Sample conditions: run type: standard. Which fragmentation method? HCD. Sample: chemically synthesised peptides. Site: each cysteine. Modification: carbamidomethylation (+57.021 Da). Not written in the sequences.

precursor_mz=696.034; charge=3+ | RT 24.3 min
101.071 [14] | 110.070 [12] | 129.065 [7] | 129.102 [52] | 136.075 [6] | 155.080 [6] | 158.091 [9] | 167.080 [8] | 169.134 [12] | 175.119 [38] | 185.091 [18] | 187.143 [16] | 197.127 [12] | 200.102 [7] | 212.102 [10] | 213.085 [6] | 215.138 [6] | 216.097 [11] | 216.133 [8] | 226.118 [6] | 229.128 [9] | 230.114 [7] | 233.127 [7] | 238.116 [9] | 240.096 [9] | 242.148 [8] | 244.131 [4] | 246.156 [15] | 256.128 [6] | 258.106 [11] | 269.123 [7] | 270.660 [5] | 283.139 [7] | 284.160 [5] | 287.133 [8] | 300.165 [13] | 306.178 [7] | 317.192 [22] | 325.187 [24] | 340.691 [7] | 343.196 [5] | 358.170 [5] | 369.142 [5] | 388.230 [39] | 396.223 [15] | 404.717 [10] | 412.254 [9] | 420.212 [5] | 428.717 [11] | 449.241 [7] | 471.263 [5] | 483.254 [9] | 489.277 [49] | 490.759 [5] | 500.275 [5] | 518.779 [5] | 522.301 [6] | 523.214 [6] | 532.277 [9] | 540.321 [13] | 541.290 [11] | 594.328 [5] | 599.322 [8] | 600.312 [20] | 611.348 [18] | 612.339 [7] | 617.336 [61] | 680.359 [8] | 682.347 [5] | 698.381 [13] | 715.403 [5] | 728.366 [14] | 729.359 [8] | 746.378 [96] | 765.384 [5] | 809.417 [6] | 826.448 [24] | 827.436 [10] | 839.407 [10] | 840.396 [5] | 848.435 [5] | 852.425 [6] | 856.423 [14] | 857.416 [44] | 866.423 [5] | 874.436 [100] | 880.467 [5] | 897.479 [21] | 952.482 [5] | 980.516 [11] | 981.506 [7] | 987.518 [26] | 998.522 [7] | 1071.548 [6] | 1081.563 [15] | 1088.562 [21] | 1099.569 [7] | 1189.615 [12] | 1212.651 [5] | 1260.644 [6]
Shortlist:
1. KSPVQASQATTLQEQTAAAR - high, 99%
Explained intensity: 82%
Bonds covered: 17 of 19
Neutral mass: 2085.080 Da
Ions assigned: {"y(1) +R": 175.119, "y(2) +A": 246.156, "y(3) +A": 317.192, "y(4) +A": 388.230, "y(5) +T": 489.277, "y(6) +Q": 617.336, "y(7) +E": 746.378, "y(8) +Q": 874.436, "y(9) +L": 987.518, "y(10) +T": 1088.562, "y(11) +T": 1189.615, "y(12) +A": 1260.644, "b(2) +KS": 216.133, "b(4) +PV": 412.254, "b(5)^2 +Q": 270.660, "b(6) +A": 611.348, "b(6)^2": 306.178, "b(7) +S": 698.381, "b(8) +Q": 826.448, "b(9) +A": 897.479, "b(9)^2": 449.241, "b(10) +T": 998.522, "b(11) +T": 1099.569, "b(12) +L": 1212.651, "y(1)-NH3": 158.091, "y(2)-NH3": 229.128, "y(3)-NH3": 300.165, "y(5)-H2O": 471.263, "y(6)-H2O": 599.322, "y(6)-NH3": 600.312, "y(7)-H2O": 728.366, "y(7)-NH3": 729.359, "y(8)-H2O": 856.423, "y(8)-NH3": 857.416, "y(8)-H2O^2": 428.717, "y(10)-NH3": 1071.548, "y(15)-NH3^2": 765.384, "b(5)-H2O": 522.301, "b(6)-NH3": 594.328, "b(7)-H2O^2": 340.691, "b(8)-NH3": 809.417, "b(8)-H2O^2": 404.717, "b(10)-H2O": 980.516, "b(10)-NH3": 981.506, "b(10)-H2O^2": 490.759, "b(11)-H2O": 1081.563, "b(11)-H2O^2": 541.290, "int. SP-H2O": 167.080, "int. PV-CO": 169.134, "int. SP": 185.091, "int. TL-CO": 187.143, "int. PV": 197.127, "int. QA": 200.102, "int. QT-H2O": 212.102, "int. TL": 215.138, "int. SQ": 216.097, "int. TAA-H2O": 226.118, "int. QT": 230.114, "int. QE-H2O": 240.096, "int. LQ": 242.148, "int. TAA": 244.131, "int. QE": 258.106, "int. QAS-H2O": 269.123, "int. SPV": 284.160, "int. QAS": 287.133, "int. PVQ": 325.187, "int. TLQ": 343.196, "int. ASQA": 358.170, "int. PVQA": 396.223, "int. PVQAS": 483.254, "imm Q": 101.071}